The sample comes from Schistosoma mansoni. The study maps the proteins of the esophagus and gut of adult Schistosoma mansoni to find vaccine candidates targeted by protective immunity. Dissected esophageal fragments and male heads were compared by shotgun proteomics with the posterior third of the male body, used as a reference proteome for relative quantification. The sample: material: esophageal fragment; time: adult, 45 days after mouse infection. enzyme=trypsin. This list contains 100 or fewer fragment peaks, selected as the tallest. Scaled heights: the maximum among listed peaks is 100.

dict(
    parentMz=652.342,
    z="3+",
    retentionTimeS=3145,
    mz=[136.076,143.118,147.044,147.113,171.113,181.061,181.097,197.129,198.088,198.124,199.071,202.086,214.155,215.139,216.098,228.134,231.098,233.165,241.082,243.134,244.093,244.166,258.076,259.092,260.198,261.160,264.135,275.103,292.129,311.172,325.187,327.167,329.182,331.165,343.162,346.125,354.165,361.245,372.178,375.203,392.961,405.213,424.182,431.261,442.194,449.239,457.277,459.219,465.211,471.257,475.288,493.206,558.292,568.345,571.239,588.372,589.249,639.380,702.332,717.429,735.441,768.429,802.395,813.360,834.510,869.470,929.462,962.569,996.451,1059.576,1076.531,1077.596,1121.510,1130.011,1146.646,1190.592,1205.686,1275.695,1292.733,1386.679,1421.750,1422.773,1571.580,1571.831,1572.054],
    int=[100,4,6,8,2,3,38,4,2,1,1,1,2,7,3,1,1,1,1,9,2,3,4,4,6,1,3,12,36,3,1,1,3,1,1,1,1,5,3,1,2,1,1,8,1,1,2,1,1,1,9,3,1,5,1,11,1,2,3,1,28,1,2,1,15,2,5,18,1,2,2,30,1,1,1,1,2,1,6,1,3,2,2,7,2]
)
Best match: YQIEESKDGAVFLNTLK (near certain)
Monoisotopic mass: 1954.0048 Da; Share of listed intensity explained: 72%; Backbone bonds with an ion: 13 of 16; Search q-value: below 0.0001; Precursor neutral mass: 1954.004 Da; Residues the ladder does not order: Y1-Q2, G9-A10
Labelled peaks: 136.076 -> immonium Y | 147.113 -> y1 | 197.129 -> internal TL-H2O | 198.088 -> internal NT-H2O | 215.139 -> internal TL | 216.098 -> internal NT | 228.134 -> internal LN | 231.098 -> internal EE-CO | 233.165 -> internal FL-CO | 241.082 -> internal EE-H2O | 243.134 -> internal IE | 244.093 -> internal DGA | 259.092 -> internal EE | 260.198 -> y2 | 261.160 -> internal FL | 264.135 -> a2 | 275.103 -> b2-NH3 | 292.129 -> b2 | 311.172 -> internal LNT-H2O | 329.182 -> internal LNT | 343.162 -> internal DGAV | 346.125 -> internal EES | 354.165 -> internal IEE-H2O | 361.245 -> y3 | 372.178 -> internal IEE | 375.203 -> internal FLN | 405.213 -> b3 | 457.277 -> y4-H2O | 475.288 -> y4 | 588.372 -> y5 | 717.429 -> y6-H2O | 735.441 -> y6 | 834.510 -> y7 | 962.569 -> y9 | 1059.576 -> y10-H2O | 1077.596 -> y10 | 1121.510 -> b10 | 1205.686 -> y11 | 1275.695 -> y12-NH3 | 1292.733 -> y12
Another precursor seems to contribute: VAPEEHPVLLTEAPLNPK [z=3] - 171.113 -> b2 | 244.166 -> y2 | 568.345 -> y5 | 639.380 -> y6 | 768.429 -> y7 | 869.470 -> y8